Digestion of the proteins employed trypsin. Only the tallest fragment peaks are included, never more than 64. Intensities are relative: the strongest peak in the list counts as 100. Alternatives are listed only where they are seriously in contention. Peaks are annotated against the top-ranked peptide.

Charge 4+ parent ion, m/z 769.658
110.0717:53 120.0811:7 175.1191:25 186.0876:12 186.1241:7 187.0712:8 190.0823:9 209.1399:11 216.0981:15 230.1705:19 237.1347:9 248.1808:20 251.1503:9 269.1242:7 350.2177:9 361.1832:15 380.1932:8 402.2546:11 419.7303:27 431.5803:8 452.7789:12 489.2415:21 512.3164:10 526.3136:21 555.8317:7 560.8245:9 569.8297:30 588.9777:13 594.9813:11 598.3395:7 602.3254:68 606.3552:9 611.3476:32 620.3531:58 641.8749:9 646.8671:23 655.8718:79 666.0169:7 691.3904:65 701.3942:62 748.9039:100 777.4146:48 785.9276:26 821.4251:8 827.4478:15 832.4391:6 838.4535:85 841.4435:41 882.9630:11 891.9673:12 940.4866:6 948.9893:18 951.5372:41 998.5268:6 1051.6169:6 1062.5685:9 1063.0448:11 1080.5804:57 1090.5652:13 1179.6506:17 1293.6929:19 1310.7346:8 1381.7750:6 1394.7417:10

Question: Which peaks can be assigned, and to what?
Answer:
ion	m/z
y(1)	175.1191
y(3)	361.1832
y(4)	489.2415
y(5)	602.3254
y(6)	701.3942
y(7)	838.4535
y(7)^2	419.7303
y(8)	951.5372
y(9)	1080.5804
y(10)	1179.6506
y(11)	1293.6929
y(12)	1394.7417
b(3)^2	402.2546
b(4)^2	452.7789
b(5)	1051.6169
b(5)^2	526.3136
b(6)^2	569.8297
b(7)^2	620.3531
b(8)	1310.7346
b(8)^2	655.8718
b(9)	1381.7750
b(9)^2	691.3904
b(10)^2	748.9039
b(11)^2	777.4146
b(12)^2	841.4435
b(13)^2	891.9673
b(14)^2	948.9893
b(15)^2	998.5268
b(16)^2	1063.0448
y(7)-NH3	821.4251
y(9)-H2O	1062.5685
b(6)-H2O^2	560.8245
b(7)-H2O^2	611.3476
b(8)-H2O^2	646.8671
b(12)-H2O^2	832.4391
b(13)-H2O^2	882.9630
int(GQ)	186.0876
int(AD)	187.0712
int(HV-CO)	209.1399
int(TN)	216.0981
int(HV)	237.1347
int(IH)	251.1503
int(IHV)	350.2177
int(EIH)	380.1932
immonium H	110.0717
immonium F	120.0811
cleaved tag	230.1705

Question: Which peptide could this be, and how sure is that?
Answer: [TMT6plex]-K[TMT6plex]SETFSTAADGQTNVEIHVLQGER [99%]

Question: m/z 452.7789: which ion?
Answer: m/z 452.7789, ion b(4)^2, the first 4 residues (KSET), charge 2+.

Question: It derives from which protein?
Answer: Chaperone protein dnaK2 (dnaK2, P50021), residues 416 to 439; it is shared, with other genes numbering 2.

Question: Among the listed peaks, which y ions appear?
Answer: y1, y3, y4, y5, y6, y7, y8, y9, y10, y11 and y12.